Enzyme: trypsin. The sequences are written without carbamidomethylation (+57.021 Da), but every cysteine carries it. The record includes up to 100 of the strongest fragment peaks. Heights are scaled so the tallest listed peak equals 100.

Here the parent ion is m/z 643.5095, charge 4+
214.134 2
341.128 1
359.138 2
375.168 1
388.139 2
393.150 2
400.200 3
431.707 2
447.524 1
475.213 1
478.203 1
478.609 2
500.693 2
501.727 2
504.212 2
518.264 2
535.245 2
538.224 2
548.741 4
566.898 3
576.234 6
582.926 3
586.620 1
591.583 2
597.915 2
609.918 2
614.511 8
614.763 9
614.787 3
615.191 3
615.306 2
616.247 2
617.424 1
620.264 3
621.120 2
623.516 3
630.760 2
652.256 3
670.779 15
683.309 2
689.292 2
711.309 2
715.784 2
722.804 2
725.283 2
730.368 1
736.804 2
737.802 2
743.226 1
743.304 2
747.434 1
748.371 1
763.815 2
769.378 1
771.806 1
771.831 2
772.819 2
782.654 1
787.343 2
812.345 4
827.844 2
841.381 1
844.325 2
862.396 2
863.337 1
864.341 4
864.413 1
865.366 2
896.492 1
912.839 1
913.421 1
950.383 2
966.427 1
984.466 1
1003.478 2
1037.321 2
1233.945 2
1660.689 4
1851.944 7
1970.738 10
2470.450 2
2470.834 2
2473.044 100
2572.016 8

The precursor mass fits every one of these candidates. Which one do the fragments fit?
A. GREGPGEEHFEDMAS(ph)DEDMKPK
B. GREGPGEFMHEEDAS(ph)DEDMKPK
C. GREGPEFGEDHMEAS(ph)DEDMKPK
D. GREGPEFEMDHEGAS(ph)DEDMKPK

Answer: A, GREGPGEEHFEDMAS(ph)DEDMKPK. The matched b and y ions number 13 for A, 7 for B, 6 for C and 6 for D.

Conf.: 0.99
Peak labels: 670.78 b12++ | 1970.74 b18-H3PO4 | 812.35 b8 | 548.74 b10++ | 400.20 b4 | 689.29 y12-H3PO4++ | 501.73 y9-H3PO4++ | 862.40 y7 | 616.25 y10++ | 431.71 y7++ | 683.31 b7 | 214.13 b2 | 912.84 b16++ | 447.52 b12+++ | 771.81 b14++ | 475.21 b9++